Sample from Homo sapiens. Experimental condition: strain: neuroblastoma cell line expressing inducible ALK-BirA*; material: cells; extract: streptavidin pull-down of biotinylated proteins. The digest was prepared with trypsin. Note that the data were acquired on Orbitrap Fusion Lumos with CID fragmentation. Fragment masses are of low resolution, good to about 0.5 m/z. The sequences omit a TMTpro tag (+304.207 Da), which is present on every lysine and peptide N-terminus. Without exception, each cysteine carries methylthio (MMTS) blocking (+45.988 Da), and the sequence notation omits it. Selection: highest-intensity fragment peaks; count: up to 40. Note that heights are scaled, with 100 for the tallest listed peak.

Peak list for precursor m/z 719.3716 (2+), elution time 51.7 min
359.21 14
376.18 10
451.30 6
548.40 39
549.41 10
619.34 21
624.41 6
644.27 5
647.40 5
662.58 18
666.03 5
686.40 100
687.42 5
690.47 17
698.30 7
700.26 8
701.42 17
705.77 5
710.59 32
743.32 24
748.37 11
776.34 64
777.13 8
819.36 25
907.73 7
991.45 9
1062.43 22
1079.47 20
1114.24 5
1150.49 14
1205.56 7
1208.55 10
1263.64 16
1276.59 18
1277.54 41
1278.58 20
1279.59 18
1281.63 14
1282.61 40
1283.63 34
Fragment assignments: 359.21 is y3 | 619.34 is y5 | 748.37 is y6 | 991.45 is y8 | 1062.43 is y9 | 376.18 is b1 | 690.47 is b4 | 819.36 is b5 | 1079.47 is b7 | 1150.49 is b8 | 1263.64 is b9 | 710.59 is p-H2O^2+
Proposed peptide: AANEEMEALR [very high]
Mods: only the fixed ones; Precursor mass error: +2.2 ppm; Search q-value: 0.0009; Source protein: Disks large homolog 5 (DLG5, Q8TDM6); Position in protein: 469-478; Organism: Homo sapiens; Measured neutral mass: 1436.729 Da